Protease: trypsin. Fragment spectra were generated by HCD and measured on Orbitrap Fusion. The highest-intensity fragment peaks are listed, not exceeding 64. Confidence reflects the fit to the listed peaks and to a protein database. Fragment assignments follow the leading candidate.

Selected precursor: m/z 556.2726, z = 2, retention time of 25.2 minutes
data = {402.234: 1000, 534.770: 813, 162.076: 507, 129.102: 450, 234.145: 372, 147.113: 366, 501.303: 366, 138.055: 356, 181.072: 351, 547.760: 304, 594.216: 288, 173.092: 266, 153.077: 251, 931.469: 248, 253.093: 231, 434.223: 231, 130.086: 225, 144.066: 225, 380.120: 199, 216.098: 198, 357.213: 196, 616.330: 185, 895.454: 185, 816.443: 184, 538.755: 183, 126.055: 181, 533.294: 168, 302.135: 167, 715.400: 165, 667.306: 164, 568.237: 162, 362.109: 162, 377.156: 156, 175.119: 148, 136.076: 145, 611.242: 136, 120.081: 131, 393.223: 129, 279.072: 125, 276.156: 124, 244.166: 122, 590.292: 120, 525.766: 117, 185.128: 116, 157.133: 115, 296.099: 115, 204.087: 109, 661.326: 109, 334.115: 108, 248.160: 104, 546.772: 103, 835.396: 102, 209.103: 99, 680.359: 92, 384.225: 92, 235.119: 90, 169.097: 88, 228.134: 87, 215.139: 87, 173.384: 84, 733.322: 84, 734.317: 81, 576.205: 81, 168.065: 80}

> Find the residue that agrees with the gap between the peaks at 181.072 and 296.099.
Spacing 115.027 -> aspartate (D), residue mass 115.027.

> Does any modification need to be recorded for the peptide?
Yes, the peptide carries carbamylation on the N-terminus.

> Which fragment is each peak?
147.113 (y1) | 234.145 (y2) | 402.234 (y4) | 501.303 (y5) | 616.330 (y6) | 715.400 (y7) | 816.443 (y8) | 931.469 (y9) | 181.072 (b1) | 296.099 (b2) | 611.242 (b5) | 129.102 (y1-H2O) | 130.086 (y1-NH3) | 384.225 (y4-H2O) | 153.077 (a1) | 547.760 (precursor-NH3++)

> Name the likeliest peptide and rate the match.
(+43.01)-HDTVDVPASK [probable, 90%]

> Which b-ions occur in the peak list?
b1, b2 and b5.

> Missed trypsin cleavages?
Count: 0.